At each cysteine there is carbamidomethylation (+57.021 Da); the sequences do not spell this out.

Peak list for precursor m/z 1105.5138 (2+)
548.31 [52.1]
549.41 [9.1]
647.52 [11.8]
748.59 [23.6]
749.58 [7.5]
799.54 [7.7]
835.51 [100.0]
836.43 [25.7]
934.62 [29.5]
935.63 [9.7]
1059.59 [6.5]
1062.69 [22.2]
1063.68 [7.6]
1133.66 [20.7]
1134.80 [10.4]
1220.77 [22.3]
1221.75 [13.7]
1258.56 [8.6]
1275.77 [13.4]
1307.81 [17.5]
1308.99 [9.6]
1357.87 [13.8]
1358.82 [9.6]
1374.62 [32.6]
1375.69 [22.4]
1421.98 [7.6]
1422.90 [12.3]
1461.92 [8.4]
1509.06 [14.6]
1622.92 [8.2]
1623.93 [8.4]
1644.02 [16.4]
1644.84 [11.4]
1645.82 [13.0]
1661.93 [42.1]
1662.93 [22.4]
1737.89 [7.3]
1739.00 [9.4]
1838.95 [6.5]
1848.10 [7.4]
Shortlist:
1. GALETDN[+0.9840]SNSSAQVSTVGQTSR 0.50
2. GALETDNSN[+0.9840]SSAQVSTVGQTSR 0.20
The peaks do not settle the modification site.
Peak annotations, taking the likeliest candidate:
mz,ion
548.31,y5
647.52,y6
748.59,y7
835.51,y8
934.62,y9
1062.69,y10
1133.66,y11
1220.77,y12
1307.81,y13
1421.98,y14
1509.06,y15
1623.93,y16
1739.00,y17
1848.10,b19
1059.59,b11-H2O
1258.56,b13-H2O
1357.87,b14-H2O
1645.82,b17-NH3
549.41,y5 iso1
749.58,y7 iso1
836.43,y8 iso1
935.63,y9 iso1
1063.68,y10 iso1
1134.80,y11 iso1
1221.75,y12 iso1
1308.99,y13 iso1
1358.82,b14-H2O iso1

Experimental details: The analysed material came from Homo sapiens. Sample conditions: strain: MDA-MB-231; material: cells; extract: avidin pulldown of biotinylated proteins. The proteins were cleaved with trypsin. The mass spectrometer was LTQ Orbitrap Velos. Fragments were measured at unit resolution, so match them within 0.5 m/z.